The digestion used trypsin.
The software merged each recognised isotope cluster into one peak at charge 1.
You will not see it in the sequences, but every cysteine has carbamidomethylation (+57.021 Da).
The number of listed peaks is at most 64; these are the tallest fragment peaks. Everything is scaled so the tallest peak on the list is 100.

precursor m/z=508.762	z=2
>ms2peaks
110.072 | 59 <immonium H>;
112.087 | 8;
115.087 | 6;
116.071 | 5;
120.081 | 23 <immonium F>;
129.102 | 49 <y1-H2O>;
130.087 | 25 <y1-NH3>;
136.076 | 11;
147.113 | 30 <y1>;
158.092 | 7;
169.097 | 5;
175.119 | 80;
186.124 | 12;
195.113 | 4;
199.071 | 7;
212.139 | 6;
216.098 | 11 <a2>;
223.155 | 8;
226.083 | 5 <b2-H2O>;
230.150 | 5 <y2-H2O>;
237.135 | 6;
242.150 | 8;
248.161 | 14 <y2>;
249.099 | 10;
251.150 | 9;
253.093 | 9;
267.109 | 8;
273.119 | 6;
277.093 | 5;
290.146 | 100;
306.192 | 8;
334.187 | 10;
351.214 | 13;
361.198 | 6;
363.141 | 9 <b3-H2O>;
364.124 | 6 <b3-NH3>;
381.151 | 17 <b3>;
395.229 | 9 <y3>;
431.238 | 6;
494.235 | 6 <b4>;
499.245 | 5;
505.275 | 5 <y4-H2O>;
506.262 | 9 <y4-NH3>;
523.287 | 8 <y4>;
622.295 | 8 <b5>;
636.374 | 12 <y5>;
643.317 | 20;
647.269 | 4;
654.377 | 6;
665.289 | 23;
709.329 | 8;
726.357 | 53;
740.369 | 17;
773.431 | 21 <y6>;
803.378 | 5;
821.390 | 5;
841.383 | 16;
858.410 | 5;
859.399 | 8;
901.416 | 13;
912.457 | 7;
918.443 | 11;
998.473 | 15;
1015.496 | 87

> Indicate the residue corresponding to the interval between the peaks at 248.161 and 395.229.
The residue mass of phenylalanine (F) is 147.068, which matches the gap of 147.068.

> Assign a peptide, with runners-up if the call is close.
NEHIQFTK - 99%

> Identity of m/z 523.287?
The ion at m/z 523.287 is y4, corresponding to the last 4 residues (QFTK), charge 1+.

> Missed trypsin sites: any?
No missed cleavages.

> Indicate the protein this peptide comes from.
Bifunctional lysine-specific demethylase and histidyl-hydroxylase (LOC118276147, A0A9R0DEH1, Spodoptera frugiperda), residues 211 to 218 (shared; other genes: 1).